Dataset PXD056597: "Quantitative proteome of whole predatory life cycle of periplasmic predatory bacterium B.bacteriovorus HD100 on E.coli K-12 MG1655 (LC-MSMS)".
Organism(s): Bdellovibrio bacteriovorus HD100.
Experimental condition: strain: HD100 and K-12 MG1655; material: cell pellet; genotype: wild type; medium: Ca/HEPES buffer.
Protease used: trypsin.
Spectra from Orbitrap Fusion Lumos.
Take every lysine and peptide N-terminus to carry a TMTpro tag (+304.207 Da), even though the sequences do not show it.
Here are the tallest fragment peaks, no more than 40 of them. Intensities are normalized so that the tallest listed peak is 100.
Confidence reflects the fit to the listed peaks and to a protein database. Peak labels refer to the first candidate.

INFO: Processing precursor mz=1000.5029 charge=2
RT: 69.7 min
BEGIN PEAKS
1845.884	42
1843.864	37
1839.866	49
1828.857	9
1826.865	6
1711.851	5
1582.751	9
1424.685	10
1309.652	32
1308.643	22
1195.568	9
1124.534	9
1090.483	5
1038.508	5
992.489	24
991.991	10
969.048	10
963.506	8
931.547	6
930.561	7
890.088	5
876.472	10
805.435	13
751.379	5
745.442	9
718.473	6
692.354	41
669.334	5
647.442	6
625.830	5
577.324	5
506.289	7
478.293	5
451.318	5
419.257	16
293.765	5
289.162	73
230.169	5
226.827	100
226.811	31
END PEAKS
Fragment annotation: 289.16 = y2 +NR | 751.38 = y6 | 1124.53 = y10 | 1195.57 = y11 +A | 1308.64 = y12 +L | 419.26 = b1 +N | 506.29 = b2 +S | 577.32 = b3 +A | 692.35 = b4 +D | 805.44 = b5 +L | 876.47 = b6 +A | 963.51 = b7 +S | 1711.85 = b14 | 478.29 = a2 | 991.99 = p-NH3 2+ | 992.49 = p-NH3 2+ M+1 | 1309.65 = y12 M+1
Possible sequences:
1. NSADLASATNSLFDNR, very high, 99%
Modifications: only the fixed ones
Calculated mass: 1998.9931 Da
Error: -0.9 ppm
Cleavages seen: 9 of 15
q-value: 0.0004
Taxon: Bdellovibrio bacteriovorus